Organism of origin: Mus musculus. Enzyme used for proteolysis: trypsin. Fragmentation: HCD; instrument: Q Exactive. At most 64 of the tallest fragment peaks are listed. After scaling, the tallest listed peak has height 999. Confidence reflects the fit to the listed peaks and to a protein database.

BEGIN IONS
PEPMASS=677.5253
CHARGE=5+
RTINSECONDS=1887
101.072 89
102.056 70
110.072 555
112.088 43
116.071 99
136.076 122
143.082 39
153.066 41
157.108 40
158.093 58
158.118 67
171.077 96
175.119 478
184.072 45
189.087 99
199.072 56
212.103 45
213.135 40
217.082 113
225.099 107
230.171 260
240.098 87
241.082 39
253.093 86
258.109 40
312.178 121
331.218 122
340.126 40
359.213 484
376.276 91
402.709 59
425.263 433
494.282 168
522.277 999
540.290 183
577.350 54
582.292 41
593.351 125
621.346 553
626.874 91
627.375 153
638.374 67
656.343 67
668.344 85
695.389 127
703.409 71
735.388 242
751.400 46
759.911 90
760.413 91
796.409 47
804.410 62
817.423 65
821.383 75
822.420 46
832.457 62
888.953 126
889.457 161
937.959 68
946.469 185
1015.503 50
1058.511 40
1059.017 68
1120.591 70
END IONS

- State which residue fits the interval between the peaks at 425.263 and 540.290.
  Observed 115.027, residue mass 115.027, matched to aspartate (D).

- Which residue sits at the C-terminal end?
  R, arginine.

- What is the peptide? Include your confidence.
  [+229.1629]-EYVNSTSEESHDE[+14.0157]DEIRPVQQQDLHR (0.85)

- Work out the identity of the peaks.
  101.07 Imm-Q
102.06 Imm-E
110.07 Imm-H
112.09 Imm-R-NH3
136.08 Imm-Y
157.11 y1-H2O
158.09 y1-NH3
171.08 internal ST-H2O
175.12 y1
189.09 internal ST
199.07 internal SE-H2O
213.14 y3²⁺
217.08 internal SE
225.10 internal SH
230.17 whole tag
253.09 internal HD
312.18 y2
331.22 a1
340.13 internal SHD
359.21 b1
425.26 y3
494.28 a2
522.28 b2
540.29 y4
593.35 a3
621.35 b3
668.34 y5
695.39 y11²⁺
735.39 b4
751.40 y12-NH3²⁺
759.91 y12²⁺
760.41 y12²⁺+i
796.41 y6
804.41 b5-H2O
817.42 y13²⁺
822.42 b5
888.95 y14²⁺
889.46 y14²⁺+i
937.96 y15-NH3²⁺
946.47 y15²⁺
1058.51 y17²⁺
1059.02 y17²⁺+i
1120.59 y9

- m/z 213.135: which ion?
  m/z 213.135 is due to y3²⁺, that is, the last 3 residues (LHR), charge 2+.

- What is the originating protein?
  Outer mitochondrial transmembrane helix translocase (Atad1, Q9D5T0), residues 313 to 338.

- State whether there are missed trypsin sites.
  No missed cleavages.

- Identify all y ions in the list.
  y1, y2, y3, y4, y5, y6, y9, y11, y12, y13, y14, y15 and y17.